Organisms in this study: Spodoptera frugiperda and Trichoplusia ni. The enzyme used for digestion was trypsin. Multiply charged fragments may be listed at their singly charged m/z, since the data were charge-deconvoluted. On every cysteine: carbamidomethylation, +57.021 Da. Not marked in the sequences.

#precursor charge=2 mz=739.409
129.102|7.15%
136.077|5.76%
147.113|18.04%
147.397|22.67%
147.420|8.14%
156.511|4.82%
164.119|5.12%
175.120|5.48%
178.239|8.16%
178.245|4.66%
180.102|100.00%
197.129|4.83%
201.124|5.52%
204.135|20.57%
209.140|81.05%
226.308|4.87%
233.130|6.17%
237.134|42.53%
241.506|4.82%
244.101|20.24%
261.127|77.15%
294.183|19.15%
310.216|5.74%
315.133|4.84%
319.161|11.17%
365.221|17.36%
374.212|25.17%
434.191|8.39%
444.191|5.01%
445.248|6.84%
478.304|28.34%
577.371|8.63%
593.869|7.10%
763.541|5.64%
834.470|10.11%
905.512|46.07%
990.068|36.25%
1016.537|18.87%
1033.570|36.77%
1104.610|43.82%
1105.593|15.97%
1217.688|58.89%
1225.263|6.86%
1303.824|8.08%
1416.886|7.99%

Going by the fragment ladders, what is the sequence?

Precursor neutral mass is 1476.803 Da (m/z 739.409, charge state 2+).

y series, reading in from the C-terminus, initial value water plus a proton (19.018):
y1 147.113: +128.095 = K
y2 294.183: +147.070 = F
y3 365.221: +71.038 = A
y4 478.304: +113.083 = L/I
y5 577.371: +99.067 = V
y7 834.470: +257.099 = a gap that fits A + W, or C(+57.02) + P, or E + Q (order open)
y8 905.512: +71.042 = A
y9 1033.570: +128.058 = Q
y10 1104.610: +71.040 = A
y11 1217.688: +113.078 = L/I
What is left from the last y ion to MH+: 260.12 = a gap that fits L/I + M(+15.99), or P + Y (order open)

b series, reading in from the N-terminus, initial value a proton (1.007):
b2 261.127: +260.120 = a gap that fits L/I + M(+15.99), or P + Y (order open)
b3 374.212: +113.085 = L/I
b4 445.248: +71.036 = A

These singly charged ions give only part of the sequence: [gap 260.120]LAQA[gap 257.099]VLAFK. Each L may be isoleucine.

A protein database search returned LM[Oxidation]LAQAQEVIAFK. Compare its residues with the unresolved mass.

260.120 = LM[Oxidation] (calculated 260.119)
257.099 = QE (calculated 257.101)
Whole peptide: calculated 1476.801 Da, measured 1476.803.

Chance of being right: 0.99
What each peak is:
- 129.102: y1-H2O
- 147.113: y1
- 197.129: b2-CH4SO
- 233.130: a2
- 261.127: b2
- 294.183: y2
- 365.221: y3
- 374.212: b3
- 445.248: b4
- 478.304: y4
- 577.371: y5
- 834.470: y7
- 905.512: y8
- 1016.537: y9-NH3
- 1033.570: y9
- 1104.610: y10
- 1217.688: y11